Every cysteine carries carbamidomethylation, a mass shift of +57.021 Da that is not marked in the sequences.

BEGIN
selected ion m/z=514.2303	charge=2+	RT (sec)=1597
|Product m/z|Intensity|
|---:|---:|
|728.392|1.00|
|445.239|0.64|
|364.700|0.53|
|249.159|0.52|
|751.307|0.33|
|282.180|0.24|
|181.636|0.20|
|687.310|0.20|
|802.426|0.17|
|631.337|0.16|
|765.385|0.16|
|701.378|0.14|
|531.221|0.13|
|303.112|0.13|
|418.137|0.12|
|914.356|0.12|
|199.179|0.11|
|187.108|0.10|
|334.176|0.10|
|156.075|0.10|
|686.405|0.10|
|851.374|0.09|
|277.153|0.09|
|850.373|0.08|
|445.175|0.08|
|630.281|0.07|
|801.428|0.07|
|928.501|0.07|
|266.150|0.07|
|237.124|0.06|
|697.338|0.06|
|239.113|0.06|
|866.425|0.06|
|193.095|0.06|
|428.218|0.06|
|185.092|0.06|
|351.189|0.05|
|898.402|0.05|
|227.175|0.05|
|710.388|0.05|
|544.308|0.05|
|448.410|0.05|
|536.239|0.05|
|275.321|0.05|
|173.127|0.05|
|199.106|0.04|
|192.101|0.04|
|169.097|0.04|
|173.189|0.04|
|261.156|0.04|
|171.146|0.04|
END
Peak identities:
249.16 → a2
751.31 → y6
687.31 → y6-CH4SO
531.22 → y4
303.11 → y2
418.14 → y3
914.36 → y7
334.18 → b3
156.08 → y1
277.15 → b2
850.37 → y7-CH4SO
630.28 → y5-CH4SO
239.11 → y2-CH4SO
Leading candidate: IYGYIDM(+15.99)H
Chance of being right: 0.99
PTMs: oxidation on M7
Cleavages seen: 7 of 7
Source protein: Inactive metallocarboxypeptidase ECM14 (ECM14, P38836)
Position in protein: 303-310
Species: Saccharomyces cerevisiae
Observed mass: 1026.446 Da
Order not fixed by the main ion series: none

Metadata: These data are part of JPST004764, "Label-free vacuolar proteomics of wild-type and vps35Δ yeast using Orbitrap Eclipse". Source organism: Saccharomyces cerevisiae. The sample: strain: BY4741; material: isolated vacuoles; genotype: wild type; time: stationary phase. The peptides result from digestion with trypsin. Precursors were fragmented using HCD; instrument: Orbitrap Eclipse.